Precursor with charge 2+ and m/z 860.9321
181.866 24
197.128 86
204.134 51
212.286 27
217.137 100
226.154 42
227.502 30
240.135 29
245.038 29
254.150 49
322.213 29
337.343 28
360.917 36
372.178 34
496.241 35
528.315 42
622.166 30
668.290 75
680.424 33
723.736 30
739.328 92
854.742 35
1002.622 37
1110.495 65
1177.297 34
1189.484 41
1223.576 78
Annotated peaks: int PV (197.128); y2 (204.134); a2 (217.137); int GPV (254.150); int IEE (372.178); y4 (496.241); y6 (668.290); y7 (739.328); y10 (1110.495); y11 (1223.576)
Leading candidate: MLGPVIEELAGDYEGK (prob. 90%)
Modified residues: none
Molecular formula: C76H121N17O26S
Precursor error: +6.2 ppm
Bond coverage: 6 of 15
Neutral mass: 1719.850 Da
Specificity: one end was not made by the enzyme
Residues whose order the peaks leave open: M1-V5, E7-L9, G11-D12, Y13-E14, G15-K16

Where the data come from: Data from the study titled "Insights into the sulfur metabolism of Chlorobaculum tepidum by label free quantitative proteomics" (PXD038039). The biological material was derived from Chlorobaculum tepidum TLS. Recorded for this sample: material: whole cell lysate; time: 40 hours post incubation. The protease here was trypsin. Fragment ions were generated by HCD.